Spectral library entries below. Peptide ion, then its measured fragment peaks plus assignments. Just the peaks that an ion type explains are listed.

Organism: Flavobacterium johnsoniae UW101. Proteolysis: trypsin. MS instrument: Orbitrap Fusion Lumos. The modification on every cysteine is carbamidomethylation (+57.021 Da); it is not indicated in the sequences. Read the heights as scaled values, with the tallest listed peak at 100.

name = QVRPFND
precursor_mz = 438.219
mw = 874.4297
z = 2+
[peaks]
101.070, 6 a1;
112.086, 3 immonium R-17;
116.033, 4 y1-18;
120.080, 16 immonium F;
134.044, 19 y1;
200.138, 12 a2;
210.123, 6 b2-18;
211.107, 3 b2-17;
217.132, 11 internal PF-28;
228.133, 2 b2;
230.076, 1 y2-18;
231.060, 15 y2-17;
245.127, 6 internal PF;
248.086, 9 y2;
256.175, 2 internal VR;
305.675, 7 b5-18^2;
359.169, 5 internal PFN;
362.696, 16 b6-18^2;
363.189, 18 b6-17^2;
366.222, 9 b3-18;
367.207, 100 b3-17;
371.701, 9 b6^2;
378.127, 3 y3-17;
384.233, 7 b3;
395.155, 2 y3;
429.214, 32 p-18^2;
463.274, 1 b4-18;
464.259, 13 b4-17;
475.179, 6 y4-17;
481.285, 2 b4;
492.205, 5 y4;
515.269, 4 internal RPFN;
600.357, 14 a5;
610.341, 7 b5-18;
611.326, 37 b5-17;
628.352, 12 b5;
630.295, 3 y5-18;
631.280, 17 y5-17;
648.305, 26 y5;
714.398, 3 a6;
724.381, 3 b6-18;
725.368, 16 b6-17;
730.347, 4 y6-17;
742.393, 5 b6;
747.372, 9 y6
Est. probability: 0.99